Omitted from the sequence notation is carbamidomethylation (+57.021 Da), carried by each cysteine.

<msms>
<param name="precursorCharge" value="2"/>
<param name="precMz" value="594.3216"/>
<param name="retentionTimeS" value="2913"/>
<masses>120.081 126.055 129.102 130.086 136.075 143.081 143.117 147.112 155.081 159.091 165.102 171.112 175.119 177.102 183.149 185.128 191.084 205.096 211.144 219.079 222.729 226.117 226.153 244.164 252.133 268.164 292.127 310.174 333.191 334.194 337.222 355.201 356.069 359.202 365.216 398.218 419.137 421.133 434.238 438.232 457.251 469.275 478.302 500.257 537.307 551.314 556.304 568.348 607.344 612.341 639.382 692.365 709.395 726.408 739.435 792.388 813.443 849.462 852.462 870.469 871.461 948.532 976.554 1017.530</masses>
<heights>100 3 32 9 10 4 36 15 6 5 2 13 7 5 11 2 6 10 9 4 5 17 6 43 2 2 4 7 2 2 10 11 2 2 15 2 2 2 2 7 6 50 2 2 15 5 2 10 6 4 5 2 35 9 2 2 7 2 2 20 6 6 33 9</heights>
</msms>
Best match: GIFGSSAVPQPK [confident, 99%]
Modified residues: none
Elemental formula: C54H86N14O16
Precursor mass error: -5.0 ppm
Bond coverage: 9 of 11
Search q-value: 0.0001
Protein: Lysine-specific histone demethylase 1A (Kdm1a, Q6ZQ88)
Taxon: Mus musculus
Neutral mass: 1186.629 Da
Order taken from the database: G1-I2, P9-Q10
Annotation: 147.112 (y1); 244.164 (y2); 469.275 (y4); 568.348 (y5); 639.382 (y6); 726.408 (y7); 813.443 (y8); 870.469 (y9); 1017.530 (y10); 171.112 (b2); 129.102 (y1-H2O); 130.086 (y1-NH3); 226.153 (y2-H2O); 355.201 (y3-NH3); 551.314 (y5-NH3); 398.218 (y8-H2O++); 852.462 (y9-H2O); 143.117 (a2); 177.102 (int FG-CO); 205.096 (int FG); 226.117 (int PQ); 268.164 (int AVP); 292.127 (int FGS); 120.081 (immonium F)

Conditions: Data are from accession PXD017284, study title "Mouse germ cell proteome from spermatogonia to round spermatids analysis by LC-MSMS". The sample is from Mus musculus. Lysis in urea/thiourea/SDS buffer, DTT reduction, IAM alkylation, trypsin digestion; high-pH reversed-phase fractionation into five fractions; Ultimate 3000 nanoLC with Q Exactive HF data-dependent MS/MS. Conditions of this sample: material: male germ cells; fraction: fraction 5. Proteolysis: trypsin. Note that the data were acquired on Q Exactive HF with HCD fragmentation.